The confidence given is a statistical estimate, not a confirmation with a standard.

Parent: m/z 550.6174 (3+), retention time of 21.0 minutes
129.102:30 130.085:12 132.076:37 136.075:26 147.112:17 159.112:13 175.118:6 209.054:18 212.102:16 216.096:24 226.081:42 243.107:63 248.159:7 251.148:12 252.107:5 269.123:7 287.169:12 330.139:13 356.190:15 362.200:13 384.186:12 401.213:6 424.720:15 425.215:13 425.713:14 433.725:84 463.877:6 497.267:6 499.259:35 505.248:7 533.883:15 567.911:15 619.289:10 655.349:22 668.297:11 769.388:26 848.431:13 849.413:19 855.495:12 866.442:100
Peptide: NQLNTGGVPNGVHNTK
Confidence: very high, 99%
Formula: C68H112N24O24
Monoisotopic mass: 1648.8281 Da
Precursor error: +1.4 ppm
Explained intensity: 75%
Cleavages seen: 9 of 15
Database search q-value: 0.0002
From protein: Protein NSG1 (NSG1, P38837)
Organism: Saccharomyces cerevisiae
Observed mass: 1648.830 Da
Order not fixed by the main ion series: N1-Q2, N4-V8, G11-V12
Matched peaks:
* 129.102 = y1-H2O
* 130.085 = y1-NH3
* 147.112 = y1
* 212.102 = internal-PN
* 216.096 = internal-NT
* 226.081 = b2-NH3
* 243.107 = b2
* 248.159 = y2
* 252.107 = internal-HN
* 269.123 = internal-PNG
* 330.139 = internal-NTGG
* 356.190 = b3
* 362.200 = y3
* 424.720 = y8-H2O++
* 425.215 = y8-NH3++
* 433.725 = y8++
* 499.259 = y4
* 505.248 = internal-PNGVH
* 619.289 = internal-PNGVHN
* 655.349 = y6
* 668.297 = b7-NH3
* 769.388 = y7
* 848.431 = y8-H2O
* 849.413 = y8-NH3
* 866.442 = y8

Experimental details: Material from Saccharomyces cerevisiae was analysed. Sample conditions: strain: BY4742 derivative; material: purified oligosaccharyltransferase complex; genotype: OST3 complex only (ost6 deletion, OST3 overexpression, OST4-1D4 tag); extract: tryptic peptides, EndoH deglycosylated. Peptides were generated by digestion with trypsin. The instrument in this experiment was Q Exactive; ions were fragmented by HCD.